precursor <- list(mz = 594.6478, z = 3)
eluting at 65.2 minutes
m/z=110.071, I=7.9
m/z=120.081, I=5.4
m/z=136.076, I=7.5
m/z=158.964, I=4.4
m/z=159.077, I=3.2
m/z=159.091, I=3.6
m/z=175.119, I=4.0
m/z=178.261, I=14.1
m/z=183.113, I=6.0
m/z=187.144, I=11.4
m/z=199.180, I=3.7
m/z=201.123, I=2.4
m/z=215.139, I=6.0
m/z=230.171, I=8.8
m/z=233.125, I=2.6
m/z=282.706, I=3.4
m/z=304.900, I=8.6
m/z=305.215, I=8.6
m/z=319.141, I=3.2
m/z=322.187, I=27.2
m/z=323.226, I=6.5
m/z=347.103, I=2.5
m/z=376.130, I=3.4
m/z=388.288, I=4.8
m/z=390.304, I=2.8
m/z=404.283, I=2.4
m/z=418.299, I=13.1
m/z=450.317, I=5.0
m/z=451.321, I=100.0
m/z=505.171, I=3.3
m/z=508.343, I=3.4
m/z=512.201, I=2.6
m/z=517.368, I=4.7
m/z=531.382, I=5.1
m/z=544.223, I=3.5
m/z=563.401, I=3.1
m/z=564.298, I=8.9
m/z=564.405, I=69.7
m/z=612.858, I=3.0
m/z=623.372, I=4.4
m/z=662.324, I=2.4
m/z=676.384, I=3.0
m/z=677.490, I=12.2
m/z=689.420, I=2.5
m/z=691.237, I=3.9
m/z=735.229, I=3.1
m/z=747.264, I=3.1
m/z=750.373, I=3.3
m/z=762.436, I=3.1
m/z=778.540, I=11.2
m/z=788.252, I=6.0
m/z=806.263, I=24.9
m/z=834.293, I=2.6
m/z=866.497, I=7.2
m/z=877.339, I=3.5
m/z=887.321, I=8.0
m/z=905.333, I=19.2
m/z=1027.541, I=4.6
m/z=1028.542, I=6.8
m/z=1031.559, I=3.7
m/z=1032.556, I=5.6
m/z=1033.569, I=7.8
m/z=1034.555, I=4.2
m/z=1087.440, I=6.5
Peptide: ASGC[Carbamidomethyl]EGEDVVTLLK[TMTpro] (confident, 99%)
Modified residues: carbamidomethylation on C4 and a TMTpro tag on K14; Chemical formula: C69[13C]7H129N17[15N]2O27S; Calculated mass: 1780.9202 Da; Intensity explained: 57%; Backbone bonds with an ion: 10 of 13; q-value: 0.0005; From protein: Hexokinase-2 (Hk2, O08528); Location: 625-638; Species: Mus musculus
Assignments:
ion	m/z
y1	451.321
y2	564.405
y2^2+	282.706
y3	677.490
y4	778.540
b2	159.077
b4	376.130
b5	505.171
b7	691.237
b8	806.263
b9	905.333
b8-H2O	788.252
b9-H2O	887.321
b11-H2O	1087.440
a9	877.339
internal VT-H2O	183.113
internal TL-CO	187.144
internal VT	201.123
internal TL	215.139
internal GC[Carbamidomethyl]E	347.103
cleaved tag	305.215

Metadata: Organism(s): Mus musculus. The sample: material: heart. The protease used was trypsin. The mass spectrometer used was Orbitrap Fusion Lumos, with HCD as the fragmentation method.